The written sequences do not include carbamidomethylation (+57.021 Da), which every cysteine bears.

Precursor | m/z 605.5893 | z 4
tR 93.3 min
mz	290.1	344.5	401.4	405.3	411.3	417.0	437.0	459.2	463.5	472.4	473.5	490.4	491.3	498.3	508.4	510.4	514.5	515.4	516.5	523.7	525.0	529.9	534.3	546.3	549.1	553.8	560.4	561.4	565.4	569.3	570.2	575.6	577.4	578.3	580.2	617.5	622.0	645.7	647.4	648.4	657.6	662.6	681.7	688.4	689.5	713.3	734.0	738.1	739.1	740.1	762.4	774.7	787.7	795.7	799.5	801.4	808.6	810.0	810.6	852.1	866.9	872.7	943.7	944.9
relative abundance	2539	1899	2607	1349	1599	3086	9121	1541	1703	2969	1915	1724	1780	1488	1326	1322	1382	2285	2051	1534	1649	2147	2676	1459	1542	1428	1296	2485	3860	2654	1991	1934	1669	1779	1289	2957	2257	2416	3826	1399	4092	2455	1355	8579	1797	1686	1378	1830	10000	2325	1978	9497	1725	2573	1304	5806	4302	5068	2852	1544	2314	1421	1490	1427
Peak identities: 290.1 y2, 405.3 y3, 534.3 y4, 647.4 y5, 565.4 y10++, 622.0 y11++, 657.6 y12++, 739.1 y13++, 774.7 y14++, 810.0 y15++, 617.5 b5, 688.4 b6, 801.4 b7, 401.4 b7++, 437.0 b8++, 472.4 b9++, 681.7 b13++, 738.1 b14++, 417.0 y7++ or b3, 943.7 b9 or b18++, 648.4 y5 iso1, 689.5 b6 iso1
Peptide: RPYTVAIAAYALALLGKLEDDR
Confidence: firm, 99%
Also possible: nothing close
Modifications: none
Calculated mass: 2418.3271 Da
Precursor error: +0.4 ppm
Explained intensity: 53%
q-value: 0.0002
Measured neutral mass: 2418.328 Da
Stretches of unproven order: R1-V5, L15-K17, D21-R22

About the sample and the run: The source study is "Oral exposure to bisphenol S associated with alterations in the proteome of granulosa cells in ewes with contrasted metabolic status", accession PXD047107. The sample analysed here came from Ovis aries. Recorded for this sample: strain: Ile-de-France; material: granulosa cells from preovulatory follicles; fraction: gel band 1. The protease here was trypsin. Spectra were acquired on LTQ Orbitrap Velos. Fragment masses are of low resolution, good to about 0.5 m/z.